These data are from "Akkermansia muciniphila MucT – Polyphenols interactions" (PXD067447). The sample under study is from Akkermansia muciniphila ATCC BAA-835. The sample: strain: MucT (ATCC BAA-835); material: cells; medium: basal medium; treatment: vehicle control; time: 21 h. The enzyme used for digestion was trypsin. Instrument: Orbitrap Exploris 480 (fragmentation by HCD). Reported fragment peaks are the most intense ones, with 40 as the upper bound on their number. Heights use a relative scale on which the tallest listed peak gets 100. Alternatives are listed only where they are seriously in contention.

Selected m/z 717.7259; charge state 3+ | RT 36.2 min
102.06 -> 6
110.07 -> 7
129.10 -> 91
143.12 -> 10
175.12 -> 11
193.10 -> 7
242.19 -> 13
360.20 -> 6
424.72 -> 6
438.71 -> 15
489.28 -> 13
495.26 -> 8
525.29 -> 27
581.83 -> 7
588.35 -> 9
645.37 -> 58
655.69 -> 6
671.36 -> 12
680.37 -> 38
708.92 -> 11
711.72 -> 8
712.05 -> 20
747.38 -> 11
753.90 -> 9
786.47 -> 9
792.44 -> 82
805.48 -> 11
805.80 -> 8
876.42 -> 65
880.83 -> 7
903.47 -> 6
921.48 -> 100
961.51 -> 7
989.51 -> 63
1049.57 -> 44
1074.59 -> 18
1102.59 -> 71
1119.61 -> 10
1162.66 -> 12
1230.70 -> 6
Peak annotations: y(1) (175.12), y(4) (489.28), y(5) (588.35), y(6) (645.37), y(7) (792.44), y(8) (921.48), y(9) (1049.57), y(9)++ (525.29), y(10) (1162.66), y(10)++ (581.83), b(6) (747.38), b(7) (876.42), b(7)++ (438.71), b(8) (989.51), b(8)++ (495.26), b(9) (1102.59), b(10) (1230.70), b(11)++ (680.37), b(12)++ (753.90), y(8)-H2O (903.47), b(11)-H2O++ (671.36), a(2) (193.10), a(8) (961.51), a(9) (1074.59), precursor-H2O+++ (711.72), precursor-NH3+++ (712.05), internal LK (242.19), Imm-E (102.06)
Call: GYERQIEILKEFGVNSIR 99%
Molecular formula: C96H155N27O29 | Monoisotopic mass: 2150.1484 Da | Explained intensity: 80% | Protein: Glycoside hydrolase family 2 sugar binding (Amuc_0290, B2UMS6) | Residues: 486-503 | Taxon: Akkermansia muciniphila | Measured neutral mass: 2150.156 Da | Stretches of unproven order: G1-I6, N15-I17